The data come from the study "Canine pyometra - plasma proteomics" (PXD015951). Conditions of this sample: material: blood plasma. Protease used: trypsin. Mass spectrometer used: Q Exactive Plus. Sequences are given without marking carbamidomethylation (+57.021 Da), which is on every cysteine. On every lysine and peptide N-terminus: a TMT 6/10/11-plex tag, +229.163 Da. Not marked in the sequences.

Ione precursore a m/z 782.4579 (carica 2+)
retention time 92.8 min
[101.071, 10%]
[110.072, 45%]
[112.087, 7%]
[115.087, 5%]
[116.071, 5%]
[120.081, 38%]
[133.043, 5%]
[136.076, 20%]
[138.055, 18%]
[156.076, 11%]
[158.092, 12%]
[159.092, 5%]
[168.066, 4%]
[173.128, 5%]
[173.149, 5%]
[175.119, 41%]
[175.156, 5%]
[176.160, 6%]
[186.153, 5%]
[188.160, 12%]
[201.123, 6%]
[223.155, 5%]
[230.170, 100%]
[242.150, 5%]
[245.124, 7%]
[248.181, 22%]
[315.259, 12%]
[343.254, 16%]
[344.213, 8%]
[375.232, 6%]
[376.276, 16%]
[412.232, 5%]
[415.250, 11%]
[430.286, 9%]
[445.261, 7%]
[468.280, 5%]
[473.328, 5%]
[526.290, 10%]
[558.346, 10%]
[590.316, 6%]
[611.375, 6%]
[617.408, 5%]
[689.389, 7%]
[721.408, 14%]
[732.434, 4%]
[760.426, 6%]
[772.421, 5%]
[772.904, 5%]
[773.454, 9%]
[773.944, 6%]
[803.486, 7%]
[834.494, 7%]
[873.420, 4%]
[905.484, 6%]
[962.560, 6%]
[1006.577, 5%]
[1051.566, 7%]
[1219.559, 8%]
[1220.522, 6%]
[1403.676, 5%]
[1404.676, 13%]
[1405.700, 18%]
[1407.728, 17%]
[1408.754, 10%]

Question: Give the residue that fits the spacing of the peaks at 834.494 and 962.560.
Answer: The residue matching the gap of 128.066 is glutamine (Q), residue mass 128.059.

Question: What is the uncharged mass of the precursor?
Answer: 1562.901 Da, which is the difference m/z − 1.00728 multiplied by 2.

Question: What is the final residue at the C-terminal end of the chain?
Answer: R, arginine.

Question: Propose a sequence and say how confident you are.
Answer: NTLYLQINSLR [very likely]; NTLYLQLNSLR [long shot]

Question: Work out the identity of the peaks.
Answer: 101.071 = Imm-Q, 112.087 = Imm-R-NH3, 136.076 = Imm-Y, 158.092 = y1-NH3, 175.119 = y1, 230.170 = intact tag, 344.213 = b1, 375.232 = y3, 445.261 = b2, 558.346 = b3, 721.408 = b4, 773.454 = prec-H2O++, 773.944 = prec-NH3++, 834.494 = b5, 962.560 = b6, 1006.577 = y8